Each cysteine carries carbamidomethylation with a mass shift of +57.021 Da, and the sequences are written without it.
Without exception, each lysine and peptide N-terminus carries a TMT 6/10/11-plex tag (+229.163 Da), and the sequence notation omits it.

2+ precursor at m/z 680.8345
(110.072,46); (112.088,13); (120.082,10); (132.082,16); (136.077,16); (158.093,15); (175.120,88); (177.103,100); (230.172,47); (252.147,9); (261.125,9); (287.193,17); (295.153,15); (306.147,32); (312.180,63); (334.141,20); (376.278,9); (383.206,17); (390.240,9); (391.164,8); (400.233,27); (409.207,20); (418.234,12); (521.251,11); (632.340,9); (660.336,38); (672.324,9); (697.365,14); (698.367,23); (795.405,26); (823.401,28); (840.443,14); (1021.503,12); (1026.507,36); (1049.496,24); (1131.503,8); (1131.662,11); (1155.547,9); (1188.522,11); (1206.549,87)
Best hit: GMAGNYPEHR [confident]
PTMs: only the fixed ones | Elemental formula: C55[13C]4H90N17[15N]O17S | Calculated monoisotopic mass: 1359.6557 Da | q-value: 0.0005 | Residues the ladder does not order: A3-N5, P7-E8
Marked peaks:
(110.072,46) = imm. H; (112.088,13) = imm. R-NH3; (120.082,10) = n/a; (132.082,16) = n/a; (136.077,16) = imm. Y; (158.093,15) = y1-NH3; (175.120,88) = y1; (177.103,100) = n/a; (230.172,47) = intact tag; (252.147,9) = n/a; (261.125,9) = n/a; (287.193,17) = b1; (295.153,15) = y2-NH3; (306.147,32) = n/a; (312.180,63) = y2; (334.141,20) = n/a; (376.278,9) = n/a; (383.206,17) = n/a; (390.240,9) = a2; (391.164,8) = n/a; (400.233,27) = n/a; (409.207,20) = n/a; (418.234,12) = b2; (521.251,11) = y4-NH3; (632.340,9) = a5; (660.336,38) = b5; (672.324,9) = parent-NH3²⁺; (697.365,14) = n/a; (698.367,23) = n/a; (795.405,26) = a6; (823.401,28) = b6; (840.443,14) = n/a; (1021.503,12) = a8; (1026.507,36) = n/a; (1049.496,24) = b8; (1131.503,8) = n/a; (1131.662,11) = n/a; (1155.547,9) = n/a; (1188.522,11) = n/a; (1206.549,87) = n/a

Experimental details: The sample was obtained from Cupriavidus necator H16. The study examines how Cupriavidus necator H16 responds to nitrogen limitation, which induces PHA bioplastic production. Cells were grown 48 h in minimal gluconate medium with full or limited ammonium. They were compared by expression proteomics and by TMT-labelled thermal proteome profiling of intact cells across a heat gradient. Recorded for this sample: strain: H16; material: cells. Digestion: trypsin. Analysis was carried out on Q Exactive. These are deconvoluted peaks, so an ion of higher charge, the precursor included, can appear at its 1+ m/z.